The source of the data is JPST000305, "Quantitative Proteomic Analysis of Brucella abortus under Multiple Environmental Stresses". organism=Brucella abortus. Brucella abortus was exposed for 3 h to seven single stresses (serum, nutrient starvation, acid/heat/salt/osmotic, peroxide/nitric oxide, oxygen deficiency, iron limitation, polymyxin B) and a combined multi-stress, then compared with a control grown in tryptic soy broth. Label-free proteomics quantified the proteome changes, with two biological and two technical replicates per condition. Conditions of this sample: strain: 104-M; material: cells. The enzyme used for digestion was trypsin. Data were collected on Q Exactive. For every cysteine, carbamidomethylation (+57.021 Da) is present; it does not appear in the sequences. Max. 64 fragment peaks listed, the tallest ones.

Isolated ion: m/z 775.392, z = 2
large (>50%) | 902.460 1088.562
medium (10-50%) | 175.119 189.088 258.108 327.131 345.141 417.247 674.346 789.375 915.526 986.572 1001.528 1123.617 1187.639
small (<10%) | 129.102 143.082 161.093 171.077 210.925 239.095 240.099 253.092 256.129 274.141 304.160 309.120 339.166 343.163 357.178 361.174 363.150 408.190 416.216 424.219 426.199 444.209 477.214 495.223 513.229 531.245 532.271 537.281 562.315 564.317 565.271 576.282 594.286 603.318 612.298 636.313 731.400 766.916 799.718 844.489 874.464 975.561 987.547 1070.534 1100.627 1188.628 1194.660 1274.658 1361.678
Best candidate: STSSVSVIDAADIER
Reliability: very strong
Mods: none | Calculated monoisotopic mass: 1548.7631 Da | Intensity explained: 69% | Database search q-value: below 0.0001 | Organism: Brucella abortus
Interpreted peaks: y1 at 175.12, y2 at 304.16, y3 at 417.25, y4 at 532.27, y5 at 603.32, y6 at 674.35, y7 at 789.38, y8 at 902.46, y9 at 1001.53, y10 at 1088.56, y11 at 1187.64, y12 at 1274.66, y13 at 1361.68, b2 at 189.09, b4 at 363.15, y10-H2O at 1070.53, b2-H2O at 171.08, b3-H2O at 258.11, b4-H2O at 345.14, b5-H2O at 444.21, b6-H2O at 531.25, a2 at 161.09, AA internal at 143.08, SSV-H2O internal at 256.13, SSV internal at 274.14, SSVS internal at 361.17
Likely interfering peptide: GVEAAHAALQIVSER (2+, m/z 775.92): b4 at 357.18, b6 at 565.27, b7 at 636.31, y7 at 844.49, y8 at 915.53, y10 at 1123.62, y11 at 1194.66